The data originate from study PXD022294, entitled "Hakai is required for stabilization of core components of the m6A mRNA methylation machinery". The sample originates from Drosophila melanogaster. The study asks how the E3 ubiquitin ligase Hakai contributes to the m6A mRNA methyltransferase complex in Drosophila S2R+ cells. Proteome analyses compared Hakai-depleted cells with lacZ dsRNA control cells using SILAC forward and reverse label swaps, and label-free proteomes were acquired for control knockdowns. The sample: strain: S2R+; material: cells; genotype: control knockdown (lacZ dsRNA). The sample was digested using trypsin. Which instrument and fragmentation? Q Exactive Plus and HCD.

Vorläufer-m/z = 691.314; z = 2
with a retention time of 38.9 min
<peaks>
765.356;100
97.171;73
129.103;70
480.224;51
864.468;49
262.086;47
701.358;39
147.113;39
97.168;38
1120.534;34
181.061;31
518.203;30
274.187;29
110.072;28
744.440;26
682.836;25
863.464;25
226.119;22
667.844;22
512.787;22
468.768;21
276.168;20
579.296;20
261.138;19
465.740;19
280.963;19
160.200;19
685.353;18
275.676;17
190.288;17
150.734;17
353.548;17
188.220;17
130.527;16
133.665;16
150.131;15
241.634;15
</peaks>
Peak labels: 765.356 y7, 480.224 y4, 262.086 b2, 701.358 y7-CH4SO, 1120.534 y10, 518.203 b4, 276.168 y2, 579.296 y5
Putative peptide: NM[Oxidation]QQVGEVGM[Oxidation]TR
Reliability: confident, 99%
PTMs: oxidation on M2 and oxidation on M10 | Molecular formula: C53H92N18O21S2 | Calculated monoisotopic mass: 1380.6126 Da | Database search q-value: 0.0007 | Neutral mass: 1380.613 Da